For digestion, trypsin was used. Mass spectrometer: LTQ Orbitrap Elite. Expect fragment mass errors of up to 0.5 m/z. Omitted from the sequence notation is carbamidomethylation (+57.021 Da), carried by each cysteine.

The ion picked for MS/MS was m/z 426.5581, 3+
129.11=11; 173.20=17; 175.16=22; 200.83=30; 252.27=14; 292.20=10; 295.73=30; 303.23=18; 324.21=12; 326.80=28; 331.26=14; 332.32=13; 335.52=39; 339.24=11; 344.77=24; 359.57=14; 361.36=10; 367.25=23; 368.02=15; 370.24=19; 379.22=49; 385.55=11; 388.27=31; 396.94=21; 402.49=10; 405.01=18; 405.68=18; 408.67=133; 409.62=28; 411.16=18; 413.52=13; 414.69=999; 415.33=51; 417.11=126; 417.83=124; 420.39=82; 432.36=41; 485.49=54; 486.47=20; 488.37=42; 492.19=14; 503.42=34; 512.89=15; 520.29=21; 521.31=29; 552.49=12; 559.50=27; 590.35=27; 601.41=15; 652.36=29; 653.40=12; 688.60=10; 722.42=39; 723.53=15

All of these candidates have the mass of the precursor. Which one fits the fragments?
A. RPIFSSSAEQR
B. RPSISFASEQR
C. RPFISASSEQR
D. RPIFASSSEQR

A

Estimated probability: 0.99
What each peak is:
m/z 175.16: y_1
m/z 295.73: y_5++
m/z 344.77: b_6++
m/z 367.25: b_3
m/z 379.22: b_7-H2O++
m/z 388.27: b_7++
m/z 414.69: b_8-H2O++
m/z 432.36: y_3
m/z 488.37: b_9++
m/z 503.42: y_4
m/z 590.35: y_5